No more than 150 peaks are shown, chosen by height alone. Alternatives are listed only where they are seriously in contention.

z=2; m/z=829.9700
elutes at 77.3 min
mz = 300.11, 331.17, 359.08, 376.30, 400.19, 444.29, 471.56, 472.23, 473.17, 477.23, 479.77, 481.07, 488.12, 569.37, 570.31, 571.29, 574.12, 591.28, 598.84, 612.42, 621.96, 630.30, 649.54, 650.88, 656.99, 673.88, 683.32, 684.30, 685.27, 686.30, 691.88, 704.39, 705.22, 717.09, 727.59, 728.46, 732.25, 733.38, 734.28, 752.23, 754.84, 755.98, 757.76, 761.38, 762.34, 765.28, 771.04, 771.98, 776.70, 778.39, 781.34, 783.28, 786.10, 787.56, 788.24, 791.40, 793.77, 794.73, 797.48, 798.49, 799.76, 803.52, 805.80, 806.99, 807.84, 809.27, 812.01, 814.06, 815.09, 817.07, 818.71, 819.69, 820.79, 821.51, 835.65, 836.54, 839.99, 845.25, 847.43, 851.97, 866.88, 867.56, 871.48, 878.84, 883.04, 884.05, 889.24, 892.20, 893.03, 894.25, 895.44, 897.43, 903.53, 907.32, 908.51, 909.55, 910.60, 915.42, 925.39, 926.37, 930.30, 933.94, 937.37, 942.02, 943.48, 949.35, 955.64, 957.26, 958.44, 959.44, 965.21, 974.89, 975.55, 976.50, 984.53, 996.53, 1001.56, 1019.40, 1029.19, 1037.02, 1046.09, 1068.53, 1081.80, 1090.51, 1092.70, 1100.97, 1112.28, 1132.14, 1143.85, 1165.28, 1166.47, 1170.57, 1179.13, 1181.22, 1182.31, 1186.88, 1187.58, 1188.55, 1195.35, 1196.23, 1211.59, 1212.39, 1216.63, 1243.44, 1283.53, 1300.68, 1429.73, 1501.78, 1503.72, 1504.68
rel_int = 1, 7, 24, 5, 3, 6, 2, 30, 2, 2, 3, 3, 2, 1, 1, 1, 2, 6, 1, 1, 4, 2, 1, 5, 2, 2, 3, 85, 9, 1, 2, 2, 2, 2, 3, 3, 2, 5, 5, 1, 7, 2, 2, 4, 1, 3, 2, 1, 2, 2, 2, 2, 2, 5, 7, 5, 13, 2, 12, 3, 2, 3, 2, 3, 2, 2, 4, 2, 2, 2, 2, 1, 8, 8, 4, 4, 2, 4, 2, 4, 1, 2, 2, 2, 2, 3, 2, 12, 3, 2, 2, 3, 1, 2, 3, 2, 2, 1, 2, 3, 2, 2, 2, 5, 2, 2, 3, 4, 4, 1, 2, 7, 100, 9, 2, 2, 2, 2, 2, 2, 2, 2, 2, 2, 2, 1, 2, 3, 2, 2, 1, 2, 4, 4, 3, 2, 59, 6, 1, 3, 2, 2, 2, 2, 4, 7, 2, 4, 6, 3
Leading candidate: (tmt)-EIPDPSSINTK(tmt)
Confidence in the match: 99%
Other contenders: none close
PTMs: a TMT 6/10/11-plex tag on the N-terminus and a TMT 6/10/11-plex tag on K11
Elemental formula: C67[13C]8H125N15[15N]2O24
Error: -2.3 ppm
Backbone bonds with an ion: 9 of 10
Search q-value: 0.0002
Measured neutral mass: 1657.925 Da
Order not fixed by the main ion series: P3-D4
Fragment assignments: 376.30 is y1, 477.23 is y2, 591.28 is y3, 704.39 is y4, 791.40 is y5, 975.55 is y7, 1187.58 is y9, 1300.68 is y10, 359.08 is b1, 472.23 is b2, 684.30 is b4, 781.34 is b5, 1068.53 is b8, 1283.53 is b10, 331.17 is a1, 444.29 is a2, 473.17 is b2+i, 685.27 is b4+i, 976.50 is y7+i, 1188.55 is y9+i

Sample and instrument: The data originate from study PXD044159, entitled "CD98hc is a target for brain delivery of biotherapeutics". Organism of origin: Homo sapiens. The proteins had been digested by trypsin. Spectra from Orbitrap Fusion, fragmentation method CID. MS2 resolution: low (0.5 m/z tolerance).